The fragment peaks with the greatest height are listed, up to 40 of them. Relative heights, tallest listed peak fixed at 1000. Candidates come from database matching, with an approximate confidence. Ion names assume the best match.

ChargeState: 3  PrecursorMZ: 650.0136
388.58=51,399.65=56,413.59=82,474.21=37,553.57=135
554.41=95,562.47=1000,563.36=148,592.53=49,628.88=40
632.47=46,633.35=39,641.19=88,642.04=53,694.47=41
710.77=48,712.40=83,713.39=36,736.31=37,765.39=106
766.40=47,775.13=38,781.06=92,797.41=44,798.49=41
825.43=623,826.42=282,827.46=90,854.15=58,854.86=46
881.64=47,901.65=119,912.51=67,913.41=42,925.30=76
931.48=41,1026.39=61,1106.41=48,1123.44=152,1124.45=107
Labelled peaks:
* 765.39 = y6
* 912.51 = y7
* 1026.39 = y8
* 1123.44 = y9
* 562.47 = y9²⁺
* 775.13 = y14²⁺
* 881.64 = y16²⁺
* 925.30 = y17²⁺
* 712.40 = b8
* 825.43 = b9
* 413.59 = b9²⁺
* 592.53 = b12²⁺
* 781.06 = b15²⁺
* 901.65 = b17²⁺
* 632.47 = y5-H2O
* 553.57 = y9-H2O²⁺
* 694.47 = b8-H2O
* 641.19 = b13-H2O²⁺ or b13-NH3²⁺
* 713.39 = b8 M+1
* 766.40 = y6 M+1
* 826.42 = b9 M+1
* 913.41 = y7 M+1
* 1124.45 = y9 M+1
Interpretation: VSGRPGASLPNFDFDKLK
Confidence in the match: 99%
PTMs: none
Molecular formula: C88H138N24O26
Theoretical neutral mass: 1947.0214 Da
Matched intensity: 78%
Bonds covered: 10 of 17
Taxon: Bemisia tabaci
Precursor neutral mass: 1947.019 Da

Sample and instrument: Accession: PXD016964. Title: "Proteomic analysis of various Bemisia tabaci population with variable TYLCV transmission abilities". Source organism: Bemisia tabaci. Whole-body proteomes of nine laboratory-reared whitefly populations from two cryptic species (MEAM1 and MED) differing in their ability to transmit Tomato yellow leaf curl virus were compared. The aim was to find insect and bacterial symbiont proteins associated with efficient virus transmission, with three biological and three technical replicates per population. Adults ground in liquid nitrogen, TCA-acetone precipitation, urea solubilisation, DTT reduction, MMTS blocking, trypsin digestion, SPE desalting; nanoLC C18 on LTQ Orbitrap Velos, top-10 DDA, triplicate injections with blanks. Recorded for this sample: material: whole adult insects; medium: cotton seedlings. Digestion of the proteins employed trypsin. MS/MS acquired on LTQ Orbitrap Velos. MS2 resolution: low (0.5 m/z tolerance).